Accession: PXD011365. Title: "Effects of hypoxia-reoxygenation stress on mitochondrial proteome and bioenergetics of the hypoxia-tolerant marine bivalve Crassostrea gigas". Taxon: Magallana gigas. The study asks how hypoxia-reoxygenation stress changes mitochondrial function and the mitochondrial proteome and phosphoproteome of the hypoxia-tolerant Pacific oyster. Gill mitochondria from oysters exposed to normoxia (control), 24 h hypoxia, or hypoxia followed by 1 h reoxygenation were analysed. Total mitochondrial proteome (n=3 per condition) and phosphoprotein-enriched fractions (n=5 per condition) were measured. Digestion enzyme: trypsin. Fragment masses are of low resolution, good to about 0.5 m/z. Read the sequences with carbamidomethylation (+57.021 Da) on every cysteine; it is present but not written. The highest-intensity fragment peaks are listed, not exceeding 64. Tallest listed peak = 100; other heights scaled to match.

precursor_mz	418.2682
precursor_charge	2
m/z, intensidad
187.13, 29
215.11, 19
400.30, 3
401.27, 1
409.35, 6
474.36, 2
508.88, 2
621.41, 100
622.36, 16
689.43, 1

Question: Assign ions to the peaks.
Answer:
| m/z | ion |
|---|---|
| 621.41 | y5+ |
| 215.11 | b2+ |
| 689.43 | b6+ |
| 187.13 | a2+ |
| 409.35 | prec-H2O++ |
| 622.36 | y5+ isotope |

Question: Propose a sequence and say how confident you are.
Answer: TIFTLLK, 95%

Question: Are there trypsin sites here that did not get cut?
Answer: None present.

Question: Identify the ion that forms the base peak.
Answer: That peak, m/z 621.41, is y5+: the last 5 residues (FTLLK), charge 1+.

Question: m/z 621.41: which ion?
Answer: What appears at m/z 621.41 is y5+, namely the last 5 residues (FTLLK), charge 1+.

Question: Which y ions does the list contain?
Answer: y5.